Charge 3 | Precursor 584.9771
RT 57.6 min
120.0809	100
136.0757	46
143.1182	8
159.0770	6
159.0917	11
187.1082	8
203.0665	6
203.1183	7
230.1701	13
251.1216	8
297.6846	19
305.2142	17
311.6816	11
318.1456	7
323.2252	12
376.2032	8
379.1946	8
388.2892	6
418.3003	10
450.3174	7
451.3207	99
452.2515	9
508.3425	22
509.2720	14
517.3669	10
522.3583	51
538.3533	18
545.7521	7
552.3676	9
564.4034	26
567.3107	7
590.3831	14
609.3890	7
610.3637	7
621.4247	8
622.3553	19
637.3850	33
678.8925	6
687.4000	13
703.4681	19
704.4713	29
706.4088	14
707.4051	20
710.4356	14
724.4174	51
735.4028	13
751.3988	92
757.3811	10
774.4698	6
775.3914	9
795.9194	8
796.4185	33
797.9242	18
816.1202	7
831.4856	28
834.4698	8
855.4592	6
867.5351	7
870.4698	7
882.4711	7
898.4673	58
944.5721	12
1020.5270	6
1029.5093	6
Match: [TMTpro]-M[Oxidation]GIEFMSDAK[TMTpro]
Chance of being right: 99%
Formula: C64[13C]14H127N13[15N]4O23S2 | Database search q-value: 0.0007 | From protein: WASP family, member 3 (Wasf3, A0A571BF78) | Residues: 49-58 | Species: Mus musculus | Measured neutral mass: 1751.909 Da | Residues the ladder does not order: none
Peaks accounted for:
- y1, 451.3207
- y2, 522.3583
- y3, 637.3850
- y4, 724.4174
- y5, 855.4592
- b1, 452.2515
- b2, 509.2720
- b3, 622.3553
- b4, 751.3988
- b5, 898.4673
- b6, 1029.5093
- y4-H2O, 706.4088
- b4-CH4SO, 687.4000
- b5-CH4SO, 834.4698
- a5, 870.4698
- SD internal, 203.0665
- immonium F, 120.0809
- whole tag, 305.2142

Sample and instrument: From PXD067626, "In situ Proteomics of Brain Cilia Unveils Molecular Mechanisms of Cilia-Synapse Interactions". Taxonomy: Mus musculus. Sample conditions: extract: streptavidin-enriched biotinylated proteins; fraction: fraction 7. The protease used was trypsin. The fragmentation method was HCD.